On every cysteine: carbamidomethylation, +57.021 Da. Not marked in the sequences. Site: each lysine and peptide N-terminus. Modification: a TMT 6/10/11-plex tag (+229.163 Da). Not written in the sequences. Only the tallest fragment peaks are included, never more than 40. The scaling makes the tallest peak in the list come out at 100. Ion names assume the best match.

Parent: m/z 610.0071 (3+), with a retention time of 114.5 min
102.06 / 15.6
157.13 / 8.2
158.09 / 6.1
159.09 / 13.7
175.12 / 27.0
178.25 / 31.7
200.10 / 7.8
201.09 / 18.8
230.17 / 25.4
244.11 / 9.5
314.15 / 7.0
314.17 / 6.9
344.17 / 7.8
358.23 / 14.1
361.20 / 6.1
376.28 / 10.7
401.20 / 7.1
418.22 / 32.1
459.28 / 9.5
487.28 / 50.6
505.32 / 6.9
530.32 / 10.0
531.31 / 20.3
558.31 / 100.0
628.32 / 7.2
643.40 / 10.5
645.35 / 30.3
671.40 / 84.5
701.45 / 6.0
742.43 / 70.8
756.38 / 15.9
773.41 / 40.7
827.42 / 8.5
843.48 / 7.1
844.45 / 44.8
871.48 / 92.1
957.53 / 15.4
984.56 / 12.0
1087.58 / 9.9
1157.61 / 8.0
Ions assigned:
175.12 → y1
361.20 → y2
418.22 → y3
531.31 → y4
645.35 → y5
773.41 → y6
844.45 → y7
957.53 → y8
1157.61 → y10
358.23 → b1
487.28 → b2
558.31 → b3
671.40 → b4
742.43 → b5
871.48 → b6
984.56 → b7
158.09 → y1-NH3
344.17 → y2-NH3
401.20 → y3-NH3
628.32 → y5-NH3
756.38 → y6-NH3
827.42 → y7-NH3
459.28 → a2
530.32 → a3
643.40 → a4
843.48 → a6
200.10 → AQ internal
201.09 → EA internal
244.11 → GW internal
314.15 → AQN internal
314.17 → EAI internal
102.06 → immonium E
159.09 → immonium W
230.17 → intact tag
Possible identities:
* QEAIAELAQNLGWR (99%)
Modifications: only the fixed ones | Precursor mass error: +8.4 ppm | Explained intensity: 92% | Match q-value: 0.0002 | Source protein: DNA mismatch repair protein MutS domain protein (Dhaf_3595, B8FQS5) | Protein positions: 165-178 | Taxon: Desulfitobacterium hafniense | Measured neutral mass: 1826.999 Da | Residues the ladder does not order: none

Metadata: organism=Desulfitobacterium hafniense DCB-2. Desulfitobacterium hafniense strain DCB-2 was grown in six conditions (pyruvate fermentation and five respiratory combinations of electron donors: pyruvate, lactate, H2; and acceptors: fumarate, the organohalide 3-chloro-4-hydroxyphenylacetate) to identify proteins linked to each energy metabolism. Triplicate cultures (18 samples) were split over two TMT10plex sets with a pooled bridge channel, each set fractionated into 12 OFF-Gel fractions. Experimental condition: strain: DCB-2; material: cells; extract: OFF-Gel peptide fraction; fraction: 02. Proteolysis was carried out with trypsin. Fragmentation: HCD; instrument: Orbitrap Fusion Lumos.